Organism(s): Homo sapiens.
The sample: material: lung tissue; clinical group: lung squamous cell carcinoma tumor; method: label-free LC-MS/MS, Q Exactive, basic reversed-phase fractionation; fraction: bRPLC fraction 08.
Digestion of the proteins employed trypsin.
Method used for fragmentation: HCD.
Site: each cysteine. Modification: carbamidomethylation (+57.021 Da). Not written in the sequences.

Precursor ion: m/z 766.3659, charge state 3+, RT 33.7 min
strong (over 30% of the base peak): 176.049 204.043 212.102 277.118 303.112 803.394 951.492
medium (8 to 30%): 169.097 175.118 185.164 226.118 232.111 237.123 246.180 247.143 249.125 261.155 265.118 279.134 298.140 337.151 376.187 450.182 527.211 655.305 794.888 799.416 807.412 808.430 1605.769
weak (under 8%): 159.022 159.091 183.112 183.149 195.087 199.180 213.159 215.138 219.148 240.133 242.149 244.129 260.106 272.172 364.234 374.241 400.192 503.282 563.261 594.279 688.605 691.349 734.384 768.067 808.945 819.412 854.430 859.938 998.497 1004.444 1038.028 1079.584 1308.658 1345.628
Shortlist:
  (+43.01)-CVFELPAENDKPHDVEINK | 99%
Elemental formula: C99H153N27O34S; Theoretical neutral mass: 2296.0794 Da; Precursor mass error: -1.5 ppm; Explained intensity: 58%; Protein match: Vesicle-associated membrane protein-associated protein B/C (VAPB, O95292); Position in protein: 121-139; Residues whose order the peaks leave open: P6-E8, N9-D10, H13-V15, N18-K19
Peaks accounted for: b1 = 204.04, b2 = 303.11, y8 = 951.49, y14(2+) = 803.39, a1 = 176.05, internal FE = 277.12, y2 = 261.16, internal VF = 247.14, internal PAEND = 527.21, internal PAENDK = 655.31, internal PAE = 298.14, y14 = 1605.77, b3 = 450.18, internal VFE = 376.19, internal FE-28 = 249.13, internal PA = 169.10, y14-17(2+) = 794.89, y15(2+) = 859.94, y3 = 374.24, internal VF-28 = 219.15, y11 = 1308.66, y4 = 503.28, y2-17 = 244.13, y9 = 1079.58, y7 = 854.43